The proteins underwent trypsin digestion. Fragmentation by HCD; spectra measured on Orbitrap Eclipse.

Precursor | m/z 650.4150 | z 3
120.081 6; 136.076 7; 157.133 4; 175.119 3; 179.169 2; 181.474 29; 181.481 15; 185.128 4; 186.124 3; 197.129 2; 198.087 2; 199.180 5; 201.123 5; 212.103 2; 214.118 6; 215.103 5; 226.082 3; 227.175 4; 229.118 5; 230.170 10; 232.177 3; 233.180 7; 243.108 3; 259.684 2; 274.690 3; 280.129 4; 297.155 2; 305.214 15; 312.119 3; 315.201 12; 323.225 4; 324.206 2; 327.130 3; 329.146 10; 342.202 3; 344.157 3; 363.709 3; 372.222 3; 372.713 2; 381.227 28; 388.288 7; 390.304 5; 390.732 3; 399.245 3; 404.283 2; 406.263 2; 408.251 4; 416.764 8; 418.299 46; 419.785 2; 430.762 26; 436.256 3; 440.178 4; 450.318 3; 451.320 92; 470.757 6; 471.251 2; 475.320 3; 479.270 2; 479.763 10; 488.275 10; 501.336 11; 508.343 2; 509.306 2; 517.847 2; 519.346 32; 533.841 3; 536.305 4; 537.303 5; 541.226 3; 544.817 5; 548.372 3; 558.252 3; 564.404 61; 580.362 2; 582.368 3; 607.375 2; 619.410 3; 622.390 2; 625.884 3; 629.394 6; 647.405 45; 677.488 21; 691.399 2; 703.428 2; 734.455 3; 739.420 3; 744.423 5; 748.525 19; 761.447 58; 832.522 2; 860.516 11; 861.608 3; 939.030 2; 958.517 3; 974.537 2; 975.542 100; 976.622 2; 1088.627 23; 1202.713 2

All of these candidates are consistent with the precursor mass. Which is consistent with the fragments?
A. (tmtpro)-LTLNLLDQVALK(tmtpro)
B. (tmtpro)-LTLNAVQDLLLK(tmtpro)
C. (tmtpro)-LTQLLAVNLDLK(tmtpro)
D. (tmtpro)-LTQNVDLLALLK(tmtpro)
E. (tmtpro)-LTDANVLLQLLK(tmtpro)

(tmtpro)-LTQNVDLLALLK(tmtpro), candidate D. The number of matched b and y ions is 4 for A, 5 for B, 5 for C, 12 for D and 5 for E.

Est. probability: 99%
Annotated peaks: 975.542: b6+ | 451.320: y1+ | 564.404: y2+ | 761.447: b4+ | 418.299: b1+ | 647.405: b3+ | 519.346: b2+ | 1088.627: b7+ | 677.488: y3+ | 748.525: y4+ | 305.214: intact tag | 860.516: b5+ | 501.336: b2-H2O+ | 329.146: int NVD | 629.394: b3-H2O+ | 214.118: int NV | 390.304: a1+ | 199.180: int LL-CO | 229.118: int DL | 201.123: int DL-CO | 215.103: int VD | 744.423: b4-NH3+ | 227.175: int LL | 185.128: int LA | 157.133: int LA-CO | 243.108: int QN | 958.517: b6-NH3+ | 344.157: int TQN | 861.608: y5+ | 186.124: int NV-CO | 342.202: int DLL | 619.410: a3+ | 832.522: a5+